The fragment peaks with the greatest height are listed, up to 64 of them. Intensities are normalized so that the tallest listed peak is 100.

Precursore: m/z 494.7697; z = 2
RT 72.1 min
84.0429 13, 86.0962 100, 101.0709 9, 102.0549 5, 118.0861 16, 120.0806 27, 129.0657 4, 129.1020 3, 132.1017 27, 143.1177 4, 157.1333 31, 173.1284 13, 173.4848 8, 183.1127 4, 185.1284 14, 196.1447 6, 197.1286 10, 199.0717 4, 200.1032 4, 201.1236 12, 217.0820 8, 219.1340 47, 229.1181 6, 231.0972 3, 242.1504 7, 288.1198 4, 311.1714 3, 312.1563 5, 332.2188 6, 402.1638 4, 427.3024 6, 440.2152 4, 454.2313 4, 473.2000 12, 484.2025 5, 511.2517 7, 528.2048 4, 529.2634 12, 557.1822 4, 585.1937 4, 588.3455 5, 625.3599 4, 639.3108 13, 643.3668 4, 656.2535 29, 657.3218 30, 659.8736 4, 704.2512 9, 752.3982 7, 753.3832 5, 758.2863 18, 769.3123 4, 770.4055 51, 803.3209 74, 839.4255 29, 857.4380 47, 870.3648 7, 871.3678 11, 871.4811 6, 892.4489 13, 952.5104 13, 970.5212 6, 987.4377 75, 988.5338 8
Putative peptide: QLSEAQLSL - firm
PTMs: none
Molecular formula: C42H73N11O16
Calculated monoisotopic mass: 987.5237 Da
Mass error: +1.2 ppm
Protein: Endoplasmic reticulum membrane sensor NFE2L1 (NFE2L1, Q14494)
Residues: 646-654
Protein's organism: Homo sapiens
Neutral mass: 987.525 Da
Stretches of unproven order: Q1-L2, S3-A5
Annotated peaks: 86.0962 (imm L/I), 770.4055 (b(7)), 219.1340 (y(2)), 857.4380 (b(8)), 657.3218 (b(6)), 839.4255 (b(8)-H2O), 132.1017 (y(1)), 639.3108 (b(6)-H2O), 201.1236 (y(2)-H2O), 529.2634 (b(5)), 101.0709 (a(1)), 988.5338 (parent), 217.0820 (int. SE), 752.3982 (b(7)-H2O), 511.2517 (b(5)-H2O), 242.1504 (b(2)), 332.2188 (y(3)), 753.3832 (b(7)-NH3), 102.0549 (imm E), 312.1563 (b(3)-NH3), 288.1198 (int. SEA), 200.1032 (int. AQ), 199.0717 (int. SE-H2O), 440.2152 (b(4)-H2O), 311.1714 (b(3)-H2O)

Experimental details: Origin (species): Homo sapiens. The study characterises the HLA class I immunopeptidome of an Ewing sarcoma cell line expressing HLA-A*02:01 to find presented epitopes of the tumour-associated antigen LOXHD1. Cells were analysed before and after interferon gamma exposure, and the eluted peptides were fractionated into pools before LC-MS. Experimental condition: run type: fraction series; strain: SK-N-MC expressing HLA-A*02:01; material: cells; health: Ewing sarcoma; treatment: untreated; extract: HLA class I peptides (bb7.2 immunoprecipitation); fraction: 10. Take into account that no protease digestion was applied to these peptides. Note that the instrument was Orbitrap Fusion.